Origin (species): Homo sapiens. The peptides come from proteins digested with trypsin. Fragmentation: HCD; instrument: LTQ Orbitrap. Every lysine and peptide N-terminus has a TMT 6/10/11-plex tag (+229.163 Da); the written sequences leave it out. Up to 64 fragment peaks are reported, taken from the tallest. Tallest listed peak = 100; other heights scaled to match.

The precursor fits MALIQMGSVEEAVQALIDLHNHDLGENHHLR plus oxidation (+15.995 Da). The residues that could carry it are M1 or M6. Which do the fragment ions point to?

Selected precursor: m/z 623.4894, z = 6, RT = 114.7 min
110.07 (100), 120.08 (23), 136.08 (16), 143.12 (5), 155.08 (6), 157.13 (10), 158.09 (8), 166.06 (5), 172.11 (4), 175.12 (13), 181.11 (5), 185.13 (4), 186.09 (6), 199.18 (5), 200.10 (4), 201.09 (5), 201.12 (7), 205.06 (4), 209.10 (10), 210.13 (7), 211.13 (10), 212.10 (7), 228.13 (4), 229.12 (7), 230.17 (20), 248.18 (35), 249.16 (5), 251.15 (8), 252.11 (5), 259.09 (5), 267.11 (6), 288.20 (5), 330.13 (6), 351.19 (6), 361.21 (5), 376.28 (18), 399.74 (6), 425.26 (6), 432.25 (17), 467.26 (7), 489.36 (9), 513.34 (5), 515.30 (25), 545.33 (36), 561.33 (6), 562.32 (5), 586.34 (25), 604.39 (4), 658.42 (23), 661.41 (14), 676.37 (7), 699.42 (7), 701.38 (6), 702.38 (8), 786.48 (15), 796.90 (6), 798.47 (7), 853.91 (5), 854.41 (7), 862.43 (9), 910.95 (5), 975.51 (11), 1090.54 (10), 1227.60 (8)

Evidence: b2+ at 432.25, b3+ at 545.33 and b4+ at 658.42. Fits M6. Does not fit M1. With the modification at M6, the peptide reads MALIQM(+15.99)GSVEEAVQALIDLHNHDLGENHHLR.

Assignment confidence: 0.99
Peak labels: 110.07 = imm(H); 157.13 = int. AL-CO; 158.09 = y1-NH3+; 172.11 = int. QA-CO; 175.12 = y1+; 185.13 = int. AL; 200.10 = int. QA; 201.09 = int. EA; 201.12 = int. VE-CO; 205.06 = int. M(+15.99)G; 228.13 = int. VQ; 229.12 = int. VE; 230.17 = whole tag; 251.15 = int. LH; 252.11 = int. HN; 259.09 = int. EE; 288.20 = y2+; 330.13 = int. EEA; 361.21 = b1+; 425.26 = y3+; 432.25 = b2+; 545.33 = b3+; 562.32 = y4+; 658.42 = b4+; 676.37 = y5+; 786.48 = b5+; 853.91 = y14++; 854.41 = y14++ isotope; 862.43 = y7+; 975.51 = y8+; 1090.54 = y9+; 1227.60 = y10+